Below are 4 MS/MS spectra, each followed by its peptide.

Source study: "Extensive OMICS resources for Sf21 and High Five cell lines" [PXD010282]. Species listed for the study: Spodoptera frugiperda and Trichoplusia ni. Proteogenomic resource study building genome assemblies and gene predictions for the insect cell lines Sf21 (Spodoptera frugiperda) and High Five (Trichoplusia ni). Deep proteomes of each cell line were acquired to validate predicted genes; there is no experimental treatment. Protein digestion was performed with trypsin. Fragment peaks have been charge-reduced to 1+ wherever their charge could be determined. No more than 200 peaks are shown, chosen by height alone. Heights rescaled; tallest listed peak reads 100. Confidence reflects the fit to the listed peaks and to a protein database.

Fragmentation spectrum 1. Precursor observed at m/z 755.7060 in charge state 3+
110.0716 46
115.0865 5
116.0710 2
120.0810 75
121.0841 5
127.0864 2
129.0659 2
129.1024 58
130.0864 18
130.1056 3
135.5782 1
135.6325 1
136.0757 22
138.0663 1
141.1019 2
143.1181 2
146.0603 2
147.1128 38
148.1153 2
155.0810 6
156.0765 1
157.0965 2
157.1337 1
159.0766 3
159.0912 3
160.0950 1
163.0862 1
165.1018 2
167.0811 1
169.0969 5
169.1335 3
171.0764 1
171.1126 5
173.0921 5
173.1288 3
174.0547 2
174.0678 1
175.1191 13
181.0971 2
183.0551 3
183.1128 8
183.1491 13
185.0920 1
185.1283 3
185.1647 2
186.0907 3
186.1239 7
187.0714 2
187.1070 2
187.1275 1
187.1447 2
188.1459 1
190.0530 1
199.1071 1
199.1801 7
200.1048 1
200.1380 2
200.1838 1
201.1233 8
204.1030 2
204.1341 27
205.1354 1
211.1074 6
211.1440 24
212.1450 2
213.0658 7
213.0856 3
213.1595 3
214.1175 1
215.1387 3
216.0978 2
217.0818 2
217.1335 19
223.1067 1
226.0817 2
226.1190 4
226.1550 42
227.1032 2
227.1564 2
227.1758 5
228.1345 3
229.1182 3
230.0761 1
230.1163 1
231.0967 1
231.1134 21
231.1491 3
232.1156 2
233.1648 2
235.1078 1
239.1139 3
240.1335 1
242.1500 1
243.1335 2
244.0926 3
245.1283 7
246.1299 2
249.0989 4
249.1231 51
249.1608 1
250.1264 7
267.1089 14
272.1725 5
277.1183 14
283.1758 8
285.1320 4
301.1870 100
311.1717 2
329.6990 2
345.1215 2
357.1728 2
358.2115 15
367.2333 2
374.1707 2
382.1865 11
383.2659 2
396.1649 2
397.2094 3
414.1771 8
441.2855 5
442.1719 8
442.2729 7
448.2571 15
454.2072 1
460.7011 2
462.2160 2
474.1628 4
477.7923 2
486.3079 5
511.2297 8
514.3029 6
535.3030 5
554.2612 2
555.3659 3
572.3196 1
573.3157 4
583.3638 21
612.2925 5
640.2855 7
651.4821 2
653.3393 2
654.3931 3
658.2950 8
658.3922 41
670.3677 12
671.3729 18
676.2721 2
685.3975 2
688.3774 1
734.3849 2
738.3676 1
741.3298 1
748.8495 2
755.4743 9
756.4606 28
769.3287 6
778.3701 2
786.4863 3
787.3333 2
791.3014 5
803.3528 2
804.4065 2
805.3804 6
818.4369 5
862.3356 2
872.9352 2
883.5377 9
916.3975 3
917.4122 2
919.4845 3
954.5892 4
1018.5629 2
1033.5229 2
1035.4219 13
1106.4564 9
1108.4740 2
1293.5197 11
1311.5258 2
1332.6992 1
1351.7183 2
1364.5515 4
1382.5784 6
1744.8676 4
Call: EFPFHEFFDDAPKPLFPGK, high, 99%
Modified residues: none | Precursor error: +0.9 ppm | Bonds covered: 14 of 18 | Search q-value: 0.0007
Labelled peaks: 110.0716: imm(H) | 120.0810: imm(F) | 121.0841: imm(F) isotope | 127.0864: int PG-CO | 129.1024: y1-H2O | 130.0864: y1-NH3 | 130.1056: y1-H2O isotope | 141.1019: int AP-CO | 147.1128: y1 | 148.1153: y1 isotope | 155.0810: int PG | 159.0766: int DA-CO | 169.0969: int AP | 183.1491: int PL-CO | 186.1239: y2-H2O | 187.0714: int DA | 187.1070: y2-NH3 | 187.1275: y2-H2O isotope | 204.1341: y2 | 205.1354: y2 isotope | 211.1440: int PL | 212.1450: int PL isotope | 217.1335: int FP-CO | 226.1550: int PK | 227.1564: int PK isotope | 239.1139: int HE-CO | 245.1283: int FP | 246.1299: int FP isotope | 249.0989: int HE-H2O | 249.1231: a2 | 250.1264: a2 isotope | 267.1089: int HE | 277.1183: b2 | 283.1758: y3-H2O | 285.1320: int FH | 301.1870: y3 | 329.6990: y6 2+ | 358.2115: int PLF | 374.1707: b3 | 382.1865: int PFH | 396.1649: int FHE-H2O | 414.1771: int FHE | 442.2729: y8 2+ | 448.2571: y4 | 477.7923: y9 2+ | 486.3079: int KPLF | 511.2297: int PFHE | 535.3030: y10 2+ | 583.3638: int PKPLF | 640.2855: b5-H2O | 658.2950: b5 | 658.3922: y6 | 769.3287: b6-H2O | 786.4863: y7 | 787.3333: b6 | 804.4065: y14 2+ | 872.9352: y15 2+ | 883.5377: y8 | 916.3975: b7-H2O | 1293.5197: b10-H2O | 1311.5258: b10 | 1364.5515: b11-H2O | 1382.5784: b11 | 1744.8676: y15

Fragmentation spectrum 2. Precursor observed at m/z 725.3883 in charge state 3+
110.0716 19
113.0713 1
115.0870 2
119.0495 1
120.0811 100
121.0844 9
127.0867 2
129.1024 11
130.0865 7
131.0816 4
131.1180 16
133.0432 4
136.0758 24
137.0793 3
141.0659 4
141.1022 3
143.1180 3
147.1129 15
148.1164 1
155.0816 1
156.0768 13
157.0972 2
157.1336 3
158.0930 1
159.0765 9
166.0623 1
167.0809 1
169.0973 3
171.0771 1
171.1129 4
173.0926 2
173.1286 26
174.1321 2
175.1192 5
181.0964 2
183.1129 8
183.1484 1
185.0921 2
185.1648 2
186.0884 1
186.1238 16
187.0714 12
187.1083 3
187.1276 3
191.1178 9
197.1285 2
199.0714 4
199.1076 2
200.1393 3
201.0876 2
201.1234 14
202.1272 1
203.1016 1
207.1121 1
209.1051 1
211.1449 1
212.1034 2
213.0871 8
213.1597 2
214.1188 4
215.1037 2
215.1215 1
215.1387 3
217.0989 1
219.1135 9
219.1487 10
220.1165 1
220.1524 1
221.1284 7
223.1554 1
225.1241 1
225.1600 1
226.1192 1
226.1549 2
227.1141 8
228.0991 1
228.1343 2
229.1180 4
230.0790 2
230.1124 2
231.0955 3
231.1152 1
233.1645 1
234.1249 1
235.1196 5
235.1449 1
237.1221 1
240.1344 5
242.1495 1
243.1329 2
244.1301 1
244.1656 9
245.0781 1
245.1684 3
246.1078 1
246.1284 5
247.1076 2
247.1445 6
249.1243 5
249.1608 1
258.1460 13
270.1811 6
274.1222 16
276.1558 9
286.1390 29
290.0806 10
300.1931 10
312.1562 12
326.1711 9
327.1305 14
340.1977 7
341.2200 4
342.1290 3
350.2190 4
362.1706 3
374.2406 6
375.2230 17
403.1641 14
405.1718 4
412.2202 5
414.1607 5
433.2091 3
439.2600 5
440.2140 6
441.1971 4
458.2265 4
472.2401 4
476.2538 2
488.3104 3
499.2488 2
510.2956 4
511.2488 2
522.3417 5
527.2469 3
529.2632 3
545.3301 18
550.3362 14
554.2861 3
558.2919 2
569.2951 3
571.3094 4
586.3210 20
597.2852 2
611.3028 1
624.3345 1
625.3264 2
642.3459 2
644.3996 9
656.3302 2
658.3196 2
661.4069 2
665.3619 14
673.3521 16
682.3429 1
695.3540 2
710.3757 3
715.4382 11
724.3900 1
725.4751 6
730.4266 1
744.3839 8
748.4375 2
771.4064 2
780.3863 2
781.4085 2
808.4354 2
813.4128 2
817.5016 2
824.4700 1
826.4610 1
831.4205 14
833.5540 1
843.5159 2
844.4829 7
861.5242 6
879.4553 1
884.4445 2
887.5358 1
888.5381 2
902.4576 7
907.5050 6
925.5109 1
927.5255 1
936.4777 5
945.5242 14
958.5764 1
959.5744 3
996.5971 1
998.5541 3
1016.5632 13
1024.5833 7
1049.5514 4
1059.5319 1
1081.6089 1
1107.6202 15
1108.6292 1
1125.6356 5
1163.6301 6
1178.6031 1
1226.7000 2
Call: SIVIHPTLYTFASASPDNIK, high, 99%
Modified residues: none | Precursor error: +0.5 ppm | Bonds covered: 14 of 19 | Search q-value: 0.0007
Labelled peaks: 110.0716: imm(H) | 120.0811: imm(F) | 121.0844: imm(F) isotope | 129.1024: y1-H2O | 130.0865: y1-NH3 | 136.0758: imm(Y) | 137.0793: imm(Y) isotope | 147.1129: y1 | 148.1164: y1 isotope | 173.1286: a2 | 174.1321: a2 isotope | 183.1129: b2-H2O | 201.1234: b2 | 202.1272: b2 isotope | 212.1034: int ASA-H2O | 228.0991: int SAS-H2O | 230.1124: int ASA | 246.1078: int SAS | 300.1931: b3 | 327.1305: int PDN | 350.2190: int VIH | 374.2406: y3 | 414.1607: int SPDN | 440.2140: int PDNI | 472.2401: y4-NH3 | 522.3417: a5 | 550.3362: b5 | 569.2951: y5-NH3 | 586.3210: y5 | 656.3302: y6-NH3 | 673.3521: y6 | 730.4266: b7-H2O | 744.3839: y7 | 748.4375: b7 | 813.4128: y8-H2O | 831.4205: y8 | 843.5159: b8-H2O | 861.5242: b8 | 884.4445: y9-H2O | 902.4576: y9 | 1024.5833: b9 | 1107.6202: b10-H2O | 1108.6292: b10-H2O isotope | 1125.6356: b10

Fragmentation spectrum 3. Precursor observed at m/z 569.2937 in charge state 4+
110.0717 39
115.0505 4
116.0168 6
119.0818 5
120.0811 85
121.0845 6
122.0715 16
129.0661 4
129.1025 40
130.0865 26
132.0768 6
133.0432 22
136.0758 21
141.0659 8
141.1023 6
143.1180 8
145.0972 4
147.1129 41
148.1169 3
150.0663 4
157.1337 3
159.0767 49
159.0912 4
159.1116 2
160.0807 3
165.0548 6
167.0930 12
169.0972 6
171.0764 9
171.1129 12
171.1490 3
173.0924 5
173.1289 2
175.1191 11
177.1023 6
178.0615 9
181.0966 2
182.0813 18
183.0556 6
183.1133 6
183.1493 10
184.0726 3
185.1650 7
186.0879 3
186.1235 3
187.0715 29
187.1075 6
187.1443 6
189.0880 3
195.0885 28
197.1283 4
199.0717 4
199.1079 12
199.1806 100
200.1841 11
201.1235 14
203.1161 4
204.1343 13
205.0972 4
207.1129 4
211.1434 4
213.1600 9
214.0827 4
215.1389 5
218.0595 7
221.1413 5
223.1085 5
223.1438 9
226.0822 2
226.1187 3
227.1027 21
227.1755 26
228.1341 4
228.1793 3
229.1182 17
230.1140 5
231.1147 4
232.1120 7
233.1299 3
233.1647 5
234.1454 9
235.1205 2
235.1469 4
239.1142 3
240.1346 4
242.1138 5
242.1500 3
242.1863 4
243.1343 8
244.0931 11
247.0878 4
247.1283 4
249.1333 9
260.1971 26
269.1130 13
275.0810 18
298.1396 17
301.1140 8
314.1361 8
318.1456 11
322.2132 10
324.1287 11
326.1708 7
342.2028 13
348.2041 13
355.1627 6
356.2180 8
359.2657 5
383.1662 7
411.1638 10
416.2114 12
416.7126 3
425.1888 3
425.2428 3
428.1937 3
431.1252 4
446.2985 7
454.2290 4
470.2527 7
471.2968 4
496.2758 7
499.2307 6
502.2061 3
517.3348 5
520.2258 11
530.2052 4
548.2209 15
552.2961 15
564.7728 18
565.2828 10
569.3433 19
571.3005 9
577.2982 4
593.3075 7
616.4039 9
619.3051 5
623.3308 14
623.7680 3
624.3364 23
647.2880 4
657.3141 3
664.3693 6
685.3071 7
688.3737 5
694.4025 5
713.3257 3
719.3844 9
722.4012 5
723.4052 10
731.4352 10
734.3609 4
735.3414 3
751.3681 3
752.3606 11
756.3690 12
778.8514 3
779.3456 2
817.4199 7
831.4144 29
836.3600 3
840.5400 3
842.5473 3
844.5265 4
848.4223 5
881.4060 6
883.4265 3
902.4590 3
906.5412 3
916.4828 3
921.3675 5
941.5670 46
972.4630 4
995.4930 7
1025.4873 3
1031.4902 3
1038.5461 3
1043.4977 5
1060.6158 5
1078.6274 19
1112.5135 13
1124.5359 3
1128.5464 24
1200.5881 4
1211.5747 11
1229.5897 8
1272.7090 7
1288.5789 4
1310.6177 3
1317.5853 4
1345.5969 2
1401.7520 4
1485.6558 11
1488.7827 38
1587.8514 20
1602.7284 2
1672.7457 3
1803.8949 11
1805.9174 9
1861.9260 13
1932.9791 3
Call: LLDAGGC[Carbamidomethyl]VSEGHHPIDVASVLK, high, 99%
Modified residues: carbamidomethylation on C7 | Precursor error: -0.8 ppm | Bonds covered: 16 of 21 | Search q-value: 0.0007
Labelled peaks: 110.0717: imm(H) | 129.1025: y1-H2O | 130.0865: y1-NH3 | 133.0432: imm(C(cam)) | 147.1129: y1 | 148.1169: y1 isotope | 186.0879: int AGG | 199.1806: a2 | 200.1841: a2 isotope | 215.1389: y4-NH3 2+ | 227.1755: b2 | 228.1793: b2 isotope | 242.1863: y2-H2O | 244.0931: int DAG | 260.1971: y2 | 275.0810: int GGC[Carbamidomethyl] | 301.1140: int DAGG | 324.1287: int EGH | 326.1708: int PID | 342.2028: b3 | 348.2041: int HPI | 359.2657: y3 | 411.1638: int SEGH | 425.2428: int PIDV | 446.2985: y4 | 496.2758: int PIDVA | 517.3348: y5 | 616.4039: y6 | 731.4352: y7 | 941.5670: y9 | 1060.6158: y10-H2O | 1078.6274: y10 | 1272.7090: y12 | 1401.7520: y13 | 1488.7827: y14 | 1587.8514: y15 | 1861.9260: y18 | 1932.9791: y19

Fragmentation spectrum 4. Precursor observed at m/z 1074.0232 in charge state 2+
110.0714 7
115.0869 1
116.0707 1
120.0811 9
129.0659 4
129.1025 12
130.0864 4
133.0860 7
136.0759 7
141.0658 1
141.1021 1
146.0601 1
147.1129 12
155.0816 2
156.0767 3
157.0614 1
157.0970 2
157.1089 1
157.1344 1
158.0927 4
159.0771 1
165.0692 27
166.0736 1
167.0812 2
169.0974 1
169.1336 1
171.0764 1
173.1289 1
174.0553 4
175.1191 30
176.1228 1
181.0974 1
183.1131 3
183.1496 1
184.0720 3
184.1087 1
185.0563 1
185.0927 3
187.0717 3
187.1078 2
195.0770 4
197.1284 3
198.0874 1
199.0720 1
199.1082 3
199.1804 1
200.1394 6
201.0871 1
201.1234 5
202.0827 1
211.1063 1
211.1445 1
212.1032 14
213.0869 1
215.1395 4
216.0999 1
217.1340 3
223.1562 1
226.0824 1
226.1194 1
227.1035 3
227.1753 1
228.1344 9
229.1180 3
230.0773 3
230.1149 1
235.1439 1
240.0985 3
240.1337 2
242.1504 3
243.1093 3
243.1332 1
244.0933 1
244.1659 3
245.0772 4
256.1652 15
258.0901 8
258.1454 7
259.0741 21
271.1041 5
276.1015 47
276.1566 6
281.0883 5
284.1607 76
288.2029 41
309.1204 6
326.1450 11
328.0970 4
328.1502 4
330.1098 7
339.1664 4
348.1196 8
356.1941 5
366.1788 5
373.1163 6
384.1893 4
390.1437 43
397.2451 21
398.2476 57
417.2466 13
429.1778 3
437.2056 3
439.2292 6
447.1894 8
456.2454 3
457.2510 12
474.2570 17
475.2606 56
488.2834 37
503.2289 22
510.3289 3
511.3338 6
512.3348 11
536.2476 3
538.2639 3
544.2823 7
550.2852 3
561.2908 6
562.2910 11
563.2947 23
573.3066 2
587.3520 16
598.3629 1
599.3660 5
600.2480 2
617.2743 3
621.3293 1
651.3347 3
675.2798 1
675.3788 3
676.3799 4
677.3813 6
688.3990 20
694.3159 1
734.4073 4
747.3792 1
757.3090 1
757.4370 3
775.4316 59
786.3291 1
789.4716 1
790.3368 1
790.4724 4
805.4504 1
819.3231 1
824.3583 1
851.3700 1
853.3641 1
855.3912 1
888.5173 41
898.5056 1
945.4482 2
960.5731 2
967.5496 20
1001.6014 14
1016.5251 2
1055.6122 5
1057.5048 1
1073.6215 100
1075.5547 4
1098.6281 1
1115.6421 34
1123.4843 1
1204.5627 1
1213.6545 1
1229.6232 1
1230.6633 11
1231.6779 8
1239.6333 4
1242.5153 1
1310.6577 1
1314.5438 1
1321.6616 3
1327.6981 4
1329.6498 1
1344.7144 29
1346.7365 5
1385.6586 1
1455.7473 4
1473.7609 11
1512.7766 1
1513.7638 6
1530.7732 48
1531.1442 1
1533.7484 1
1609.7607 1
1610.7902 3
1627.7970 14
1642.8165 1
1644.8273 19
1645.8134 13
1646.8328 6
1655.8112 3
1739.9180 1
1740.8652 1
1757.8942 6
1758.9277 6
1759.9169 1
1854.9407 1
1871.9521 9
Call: M[Oxidation]QNLNGENDNLLSTVAELR, high, 99%
Modified residues: oxidation on M1 | Precursor error: -0.3 ppm | Bonds covered: 17 of 18 | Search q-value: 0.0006
Labelled peaks: 157.1089: y1-H2O | 158.0927: y1-NH3 | 159.0771: int GE-CO | 173.1289: int LS-CO | 175.1191: y1 | 176.1228: y1 isotope | 183.1131: int LS-H2O | 187.0717: int GE | 199.1804: int LL-CO | 200.1394: int NL-CO | 201.0871: int AE | 201.1234: int LS | 202.0827: int ND-CO | 212.1032: b2-CH4SO | 215.1395: int EL-CO | 216.0999: int EN-CO | 226.0824: int EN-H2O | 227.1753: int LL | 228.1344: int NL | 230.0773: int ND | 243.1093: int QN | 243.1332: int EL | 244.0933: int EN | 258.0901: b2-H2O | 259.0741: b2-NH3 | 276.1015: b2 | 288.2029: y2 | 326.1450: b3-CH4SO | 356.1941: int QNL | 373.1163: b3-NH3 | 390.1437: b3 | 417.2466: y3 | 439.2292: b4-CH4SO | 456.2454: int DNLL | 488.2834: y4 | 503.2289: b4 | 587.3520: y5 | 600.2480: b5-NH3 | 617.2743: b5 | 688.3990: y6 | 775.4316: y7 | 888.5173: y8 | 1001.6014: y9 | 1115.6421: y10 | 1213.6545: y11-NH3 | 1230.6633: y11 | 1242.5153: b11-NH3 | 1327.6981: y12-NH3 | 1344.7144: y12 | 1455.7473: y13-H2O | 1473.7609: y13 | 1512.7766: y14-H2O | 1513.7638: y14-NH3 | 1530.7732: y14 | 1627.7970: y15-NH3 | 1644.8273: y15 | 1740.8652: y16-NH3 | 1757.8942: y16 | 1871.9521: y17